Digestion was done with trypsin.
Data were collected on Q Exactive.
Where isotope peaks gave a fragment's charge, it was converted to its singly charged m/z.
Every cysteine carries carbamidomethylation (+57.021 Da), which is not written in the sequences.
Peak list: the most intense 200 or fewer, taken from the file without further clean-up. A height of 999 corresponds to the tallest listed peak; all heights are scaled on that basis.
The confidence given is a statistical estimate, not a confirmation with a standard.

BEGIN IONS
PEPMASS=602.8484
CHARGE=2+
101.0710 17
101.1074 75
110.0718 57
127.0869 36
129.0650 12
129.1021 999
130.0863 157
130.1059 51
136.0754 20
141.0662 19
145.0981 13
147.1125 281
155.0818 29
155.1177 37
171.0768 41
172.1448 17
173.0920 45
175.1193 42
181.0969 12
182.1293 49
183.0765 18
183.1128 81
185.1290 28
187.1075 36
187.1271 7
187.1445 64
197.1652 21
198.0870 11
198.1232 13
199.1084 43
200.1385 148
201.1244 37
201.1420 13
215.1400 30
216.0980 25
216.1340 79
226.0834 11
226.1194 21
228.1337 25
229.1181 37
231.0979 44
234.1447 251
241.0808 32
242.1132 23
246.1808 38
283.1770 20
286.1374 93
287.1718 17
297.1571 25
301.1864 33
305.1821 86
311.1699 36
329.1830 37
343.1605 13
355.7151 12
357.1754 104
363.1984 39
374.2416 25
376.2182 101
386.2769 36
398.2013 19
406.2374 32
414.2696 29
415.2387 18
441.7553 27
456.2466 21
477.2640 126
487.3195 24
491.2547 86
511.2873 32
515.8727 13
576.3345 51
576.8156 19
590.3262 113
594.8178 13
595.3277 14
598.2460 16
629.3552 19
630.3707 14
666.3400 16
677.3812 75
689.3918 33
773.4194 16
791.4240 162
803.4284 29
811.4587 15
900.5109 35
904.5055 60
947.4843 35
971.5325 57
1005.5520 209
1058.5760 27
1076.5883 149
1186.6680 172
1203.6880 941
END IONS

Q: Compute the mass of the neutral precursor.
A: 1203.682 Da, found by subtracting 1.00728 from the m/z and multiplying the difference by 2.

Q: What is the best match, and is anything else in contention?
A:
1. KATLNTVTAASK (confidence 99%)

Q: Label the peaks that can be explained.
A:
- y1 +K, 147.1125
- y2 +S, 234.1447
- y3 +A, 305.1821
- y4 +A, 376.2182
- y5 +T, 477.2640
- y6 +V, 576.3345
- y7 +T, 677.3812
- y8 +N, 791.4240
- y9 +L, 904.5055
- y10 +T, 1005.5520
- y11 +A, 1076.5883
- b2 +KA, 200.1385
- b3 +T, 301.1864
- b4 +L, 414.2696
- b6 +NT, 629.3552
- b8++ +VT, 415.2387
- b9 +A, 900.5109
- b11 +AS, 1058.5760
- y1-H2O, 129.1021
- y1-NH3, 130.0863
- y2-H2O, 216.1340
- y3-H2O, 287.1718
- y8-H2O, 773.4194
- b2-H2O, 182.1293
- b2-NH3, 183.1128
- b3-H2O, 283.1770
- b5-NH3, 511.2873
- b7-H2O++, 355.7151
- b8-H2O, 811.4587
- b8-H2O++, 406.2374
- b9-H2O++, 441.7553
- a1, 101.1074
- a2, 172.1448
- a4, 386.2769
- int TLN-H2O, 311.1699
- int TLN, 329.1830
- y1-H2O iso1, 130.1059
- b2 iso1, 201.1420

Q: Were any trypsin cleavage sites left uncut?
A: 1 (after K1).